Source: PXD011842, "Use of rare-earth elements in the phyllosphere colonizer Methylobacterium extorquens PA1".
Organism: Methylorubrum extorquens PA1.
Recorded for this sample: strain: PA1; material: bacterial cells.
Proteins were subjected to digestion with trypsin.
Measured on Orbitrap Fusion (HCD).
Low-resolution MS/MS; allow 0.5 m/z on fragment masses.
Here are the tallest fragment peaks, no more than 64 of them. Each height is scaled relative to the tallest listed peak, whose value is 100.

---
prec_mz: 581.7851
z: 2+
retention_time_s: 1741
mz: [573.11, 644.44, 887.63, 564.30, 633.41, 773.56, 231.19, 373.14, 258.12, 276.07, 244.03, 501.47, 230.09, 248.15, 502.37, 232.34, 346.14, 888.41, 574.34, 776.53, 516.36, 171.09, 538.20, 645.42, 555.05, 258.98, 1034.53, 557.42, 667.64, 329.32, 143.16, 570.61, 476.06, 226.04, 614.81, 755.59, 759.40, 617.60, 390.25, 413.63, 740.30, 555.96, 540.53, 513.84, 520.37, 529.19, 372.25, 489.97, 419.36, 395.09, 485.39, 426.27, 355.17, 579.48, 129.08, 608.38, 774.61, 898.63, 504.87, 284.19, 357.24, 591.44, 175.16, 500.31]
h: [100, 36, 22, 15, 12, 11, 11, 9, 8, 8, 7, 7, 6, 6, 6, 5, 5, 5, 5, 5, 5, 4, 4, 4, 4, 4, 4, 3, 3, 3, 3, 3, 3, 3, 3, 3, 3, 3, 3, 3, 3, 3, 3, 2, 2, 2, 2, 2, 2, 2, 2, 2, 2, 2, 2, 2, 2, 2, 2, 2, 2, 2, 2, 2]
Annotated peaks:
* 175.16 = y1 +R
* 346.14 = y3 +NG
* 516.36 = y5 +GL
* 644.44 = y7 +AG
* 773.56 = y8 +E
* 887.63 = y9 +N
* 1034.53 = y10 +F
* 276.07 = b2 +QF
* 390.25 = b3 +N
* 329.32 = y3-17
* 755.59 = y8-18
* 258.12 = b2-18
* 372.25 = b3-18
* 373.14 = b3-17
* 248.15 = a2
* 573.11 = precursor-18^2+
* 645.42 = y7 isotope
* 774.61 = y8 isotope
Proposed peptide: QFNEAGGLNGR
Confidence: 99%
Theoretical neutral mass: 1161.5527 Da
Cleavages seen: 7 of 10
Species: Methylorubrum extorquens
Residues whose order the peaks leave open: A5-G6, G7-L8, N9-G10